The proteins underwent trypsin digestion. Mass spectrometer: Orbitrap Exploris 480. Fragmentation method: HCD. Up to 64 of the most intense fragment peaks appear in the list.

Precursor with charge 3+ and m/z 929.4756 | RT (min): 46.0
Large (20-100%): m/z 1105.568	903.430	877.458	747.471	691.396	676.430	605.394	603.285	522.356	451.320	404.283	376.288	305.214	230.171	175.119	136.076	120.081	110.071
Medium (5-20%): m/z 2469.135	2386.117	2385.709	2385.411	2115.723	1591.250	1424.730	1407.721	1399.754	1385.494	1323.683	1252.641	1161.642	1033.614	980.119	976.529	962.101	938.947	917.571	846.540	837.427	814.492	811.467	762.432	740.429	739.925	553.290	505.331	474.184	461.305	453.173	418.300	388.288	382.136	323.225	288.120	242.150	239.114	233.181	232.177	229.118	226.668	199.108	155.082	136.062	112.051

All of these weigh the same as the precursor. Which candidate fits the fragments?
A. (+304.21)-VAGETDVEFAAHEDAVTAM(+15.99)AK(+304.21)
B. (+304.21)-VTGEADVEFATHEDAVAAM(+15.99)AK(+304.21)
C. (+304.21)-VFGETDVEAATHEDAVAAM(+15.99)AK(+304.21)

Chosen: B ((+304.21)-VTGEADVEFATHEDAVAAM(+15.99)AK(+304.21)). The b and y ions that match come to 10 for A, 16 for B and 10 for C.

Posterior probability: 95%
Annotated peaks: Imm-H = 110.07, Imm-F = 120.08, internal VE = 229.12, internal TH = 239.11, internal AVA = 242.15, internal TGE = 288.12, tag ion = 305.21, a1 = 376.29, internal HED = 382.14, b1 = 404.28, y1 = 451.32, internal HEDA = 453.17, b2 = 505.33, y2 = 522.36, y3-CH4SO = 605.39, y4-CH4SO = 676.43, b4 = 691.40, y4 = 740.43, y5-CH4SO = 747.47, b5 = 762.43, y5 = 811.47, y6-CH4SO = 846.54, b6 = 877.46, b14++ = 903.43, y7-CH4SO = 917.57, b15++ = 938.95, b7 = 976.53, b8 = 1105.57, y9-CH4SO = 1161.64, b9 = 1252.64, b10 = 1323.68, y11-CH4SO = 1399.75, b11 = 1424.73